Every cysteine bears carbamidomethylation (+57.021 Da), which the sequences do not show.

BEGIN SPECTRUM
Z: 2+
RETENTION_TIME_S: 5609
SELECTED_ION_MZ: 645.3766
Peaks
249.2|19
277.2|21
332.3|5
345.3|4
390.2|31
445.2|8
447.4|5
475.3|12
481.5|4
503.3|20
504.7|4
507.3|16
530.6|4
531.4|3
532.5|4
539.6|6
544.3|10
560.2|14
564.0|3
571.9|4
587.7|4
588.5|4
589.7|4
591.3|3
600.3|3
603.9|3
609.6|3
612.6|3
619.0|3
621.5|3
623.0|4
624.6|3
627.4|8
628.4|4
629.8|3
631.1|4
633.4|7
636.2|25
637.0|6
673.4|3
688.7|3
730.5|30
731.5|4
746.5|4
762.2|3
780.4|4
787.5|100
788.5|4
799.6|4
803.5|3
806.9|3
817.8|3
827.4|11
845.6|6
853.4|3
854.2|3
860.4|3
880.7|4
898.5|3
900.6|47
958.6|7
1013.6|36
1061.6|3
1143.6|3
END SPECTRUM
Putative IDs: {"YLLIGGEVLNAK": "99%"}
Chemical formula: C60H100N14O17
Calculated monoisotopic mass: 1288.7391 Da
Mass error: -0.3 ppm
Bond coverage: 9 of 11
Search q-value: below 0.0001
From protein: Putative long chain fatty acid-CoA ligase VraA (NWMN_0123, A0A0H3K687)
Position in protein: 666-677
Peak identities:
249.2 → a2
277.2 → b2
332.3 → y3
390.2 → b3
445.2 → y4
475.3 → a4
503.3 → b4
507.3 → y10^2
532.5 → a5
544.3 → y5
560.2 → b5
636.2 → prec-H2O^2
673.4 → y6
730.5 → y7
731.5 → y7 isotope
746.5 → b7
787.5 → y8
788.5 → y8 isotope
827.4 → b8-H2O
845.6 → b8
900.6 → y9
958.6 → b9
1013.6 → y10
1143.6 → b11

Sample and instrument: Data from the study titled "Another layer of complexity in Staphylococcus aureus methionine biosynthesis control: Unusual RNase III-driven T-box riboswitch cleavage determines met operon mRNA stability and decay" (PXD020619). The sample was obtained from Staphylococcus aureus subsp. aureus str. Newman. For digestion, trypsin was used. The fragmentation method was CID. Fragments were measured at unit resolution, so match them within 0.5 m/z.